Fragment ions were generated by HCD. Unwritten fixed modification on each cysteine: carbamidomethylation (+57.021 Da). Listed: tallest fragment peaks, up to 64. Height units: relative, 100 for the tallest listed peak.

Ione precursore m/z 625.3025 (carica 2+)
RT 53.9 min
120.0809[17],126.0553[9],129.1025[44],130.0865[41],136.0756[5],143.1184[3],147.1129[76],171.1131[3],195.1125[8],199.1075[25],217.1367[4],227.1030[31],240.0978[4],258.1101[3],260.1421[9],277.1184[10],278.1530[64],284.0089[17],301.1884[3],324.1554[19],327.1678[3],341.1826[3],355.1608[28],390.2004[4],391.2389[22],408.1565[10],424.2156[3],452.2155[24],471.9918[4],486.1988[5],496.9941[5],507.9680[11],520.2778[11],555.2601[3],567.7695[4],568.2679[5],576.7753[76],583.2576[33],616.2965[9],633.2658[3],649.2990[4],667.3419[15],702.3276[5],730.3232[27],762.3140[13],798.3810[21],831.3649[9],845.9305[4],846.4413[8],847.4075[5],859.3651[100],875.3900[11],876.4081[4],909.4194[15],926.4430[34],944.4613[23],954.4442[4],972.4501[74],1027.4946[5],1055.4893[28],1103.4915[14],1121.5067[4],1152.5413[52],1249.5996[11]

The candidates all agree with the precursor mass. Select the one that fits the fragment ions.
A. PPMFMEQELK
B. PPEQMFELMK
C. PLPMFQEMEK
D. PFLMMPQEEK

PPEQMFELMK (B).

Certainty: confident
Peak labels:
120.0809  imm F
129.1025  y1-H2O
130.0865  y1-NH3
147.1129  y1
195.1125  b2
199.1075  internal-PE-CO
227.1030  internal-PE
240.0978  internal-EQ-H2O
258.1101  internal-EQ
260.1421  y2-H2O
277.1184  internal-FE
278.1530  y2
324.1554  b3
355.1608  internal-PEQ
390.2004  internal-FEL
391.2389  y3
408.1565  internal-MFE
424.2156  a4
452.2155  b4
486.1988  internal-PEQM
520.2778  y4
555.2601  a5
567.7695  y9-H2O 2+
568.2679  y9-H2O 2+ isotope
576.7753  y9 2+
583.2576  b5
616.2965  prec-H2O 2+
633.2658  internal-PEQMF
667.3419  y5
702.3276  a6
730.3232  b6
762.3140  internal-PEQMFE
798.3810  y6
831.3649  a7
859.3651  b7
909.4194  y7-NH3
926.4430  y7
954.4442  b8-H2O
972.4501  b8
1055.4893  y8
1103.4915  b9
1152.5413  y9
1249.5996  prec